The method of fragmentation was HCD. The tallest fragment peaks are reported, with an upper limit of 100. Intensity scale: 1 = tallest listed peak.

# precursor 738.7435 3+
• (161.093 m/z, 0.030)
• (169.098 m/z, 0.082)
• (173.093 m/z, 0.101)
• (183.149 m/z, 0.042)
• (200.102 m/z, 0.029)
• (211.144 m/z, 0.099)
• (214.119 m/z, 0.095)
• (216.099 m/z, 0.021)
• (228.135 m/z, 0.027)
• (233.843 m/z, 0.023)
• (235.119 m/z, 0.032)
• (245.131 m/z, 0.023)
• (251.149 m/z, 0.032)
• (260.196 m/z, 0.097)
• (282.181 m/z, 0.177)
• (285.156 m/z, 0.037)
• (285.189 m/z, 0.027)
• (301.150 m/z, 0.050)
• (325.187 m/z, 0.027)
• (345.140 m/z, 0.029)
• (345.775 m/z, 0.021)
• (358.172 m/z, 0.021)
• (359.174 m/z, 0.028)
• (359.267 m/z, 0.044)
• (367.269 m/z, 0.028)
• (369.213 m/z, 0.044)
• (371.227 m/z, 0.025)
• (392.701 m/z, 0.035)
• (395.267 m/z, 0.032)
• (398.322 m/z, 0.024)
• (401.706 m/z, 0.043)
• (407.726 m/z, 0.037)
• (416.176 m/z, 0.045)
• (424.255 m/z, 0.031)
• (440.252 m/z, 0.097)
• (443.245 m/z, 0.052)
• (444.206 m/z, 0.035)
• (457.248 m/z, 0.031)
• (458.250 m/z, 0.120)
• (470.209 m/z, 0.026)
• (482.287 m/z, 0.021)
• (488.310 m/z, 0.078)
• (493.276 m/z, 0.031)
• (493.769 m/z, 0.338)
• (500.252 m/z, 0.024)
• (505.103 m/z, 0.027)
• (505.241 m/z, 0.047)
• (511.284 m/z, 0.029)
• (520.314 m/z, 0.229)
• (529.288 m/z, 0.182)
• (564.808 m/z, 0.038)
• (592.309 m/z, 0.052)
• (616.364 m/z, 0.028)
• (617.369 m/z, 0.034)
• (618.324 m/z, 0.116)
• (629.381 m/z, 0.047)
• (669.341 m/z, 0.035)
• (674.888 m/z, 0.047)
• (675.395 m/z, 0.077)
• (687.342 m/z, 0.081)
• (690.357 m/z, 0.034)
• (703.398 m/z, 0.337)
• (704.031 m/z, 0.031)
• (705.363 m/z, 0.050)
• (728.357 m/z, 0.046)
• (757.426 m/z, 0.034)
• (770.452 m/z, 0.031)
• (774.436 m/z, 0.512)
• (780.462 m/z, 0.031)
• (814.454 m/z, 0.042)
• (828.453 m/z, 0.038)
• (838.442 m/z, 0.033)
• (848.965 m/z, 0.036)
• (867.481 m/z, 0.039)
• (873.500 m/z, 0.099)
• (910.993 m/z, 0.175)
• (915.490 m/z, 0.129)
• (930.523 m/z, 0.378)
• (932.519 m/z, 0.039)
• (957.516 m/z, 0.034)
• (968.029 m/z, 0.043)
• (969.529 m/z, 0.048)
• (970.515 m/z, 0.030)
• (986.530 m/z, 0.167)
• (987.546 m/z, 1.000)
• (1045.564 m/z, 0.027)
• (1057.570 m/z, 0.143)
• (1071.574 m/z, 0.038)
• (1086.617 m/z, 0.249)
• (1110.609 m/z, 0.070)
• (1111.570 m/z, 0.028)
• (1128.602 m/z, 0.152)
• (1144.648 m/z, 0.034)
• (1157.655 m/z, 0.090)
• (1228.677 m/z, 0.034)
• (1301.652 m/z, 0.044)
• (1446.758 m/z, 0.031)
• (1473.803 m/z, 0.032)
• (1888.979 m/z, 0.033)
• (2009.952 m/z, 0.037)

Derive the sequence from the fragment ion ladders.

Precursor record: m/z 738.7435 | charge 3+ | neutral mass 2213.209 Da.

y ladder from the C-terminus, baseline water + proton = 19.018:
y2 260.196: +241.178 = maybe K + L/I; order not shown
y3 359.267: +99.071 = V
y4 488.310: +129.043 = E
y5 616.364: +128.054 = Q
y6 703.398: +87.034 = S
y7 774.436: +71.038 = A
y8 873.500: +99.064 = V
y9 930.523: +57.023 = G
y10 987.546: +57.023 = G
y11 1086.617: +99.071 = V
y12 1157.655: +71.038 = A
y13 1228.677: +71.022 = A
From the final y ion to the full peptide (MH+): 985.54 = a stretch of undetermined residues

The b series goes from the N-terminus, and its starting value is a proton (1.007):
b2 173.093: +172.086 = maybe A + T; order not shown
b3 301.150: +128.057 = Q
b4 358.172: +57.022 = G
b5 505.241: +147.069 = F
b6 618.324: +113.083 = L/I
b7 705.363: +87.039 = S
b9 915.490: +210.127 = maybe L/I + P; order not shown
b10 986.530: +71.040 = A
b11 1057.570: +71.040 = A
b12 1128.602: +71.032 = A

So far the sequence reads [172.086]QGFLS[210.127]AAAVGGVASQEV[241.178], with masses in place of the unread parts. Mass does not tell L from I, so L stands for either.

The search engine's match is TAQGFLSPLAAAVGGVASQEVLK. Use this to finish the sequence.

The gap of 172.086 is TA, calculated 172.085.
The gap of 210.127 is PL, calculated 210.137.
The gap of 241.178 is LK, calculated 241.179.
Total: 2213.206 Da calculated, 2213.209 Da from the precursor.

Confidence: 0.99
Assignments: 173.093 b2 | 183.149 internal-PL-CO | 200.102 internal-AQ | 211.144 internal-PL | 214.119 internal-AAA | 216.099 internal-SQ | 228.135 internal-AVG | 260.196 y2 | 282.181 internal-PLA | 285.156 internal-AVGG | 301.150 b3 | 345.140 internal-SQE | 358.172 b4 | 359.267 y3 | 369.213 internal-SPLA | 416.176 internal-ASQE | 424.255 internal-PLAAA | 444.206 internal-SQEV | 457.248 y9-NH3++ | 488.310 y4 | 505.241 b5 | 616.364 y5 | 618.324 b6 | 687.342 b7-H2O | 703.398 y6 | 705.363 b7 | 774.436 y7 | 873.500 y8 | 915.490 b9 | 930.523 y9 | 969.529 y10-H2O | 970.515 y10-NH3 | 986.530 b10 | 987.546 y10 | 1057.570 b11 | 1086.617 y11 | 1110.609 b12-H2O | 1111.570 b12-NH3 | 1128.602 b12 | 1157.655 y12 | 1228.677 y13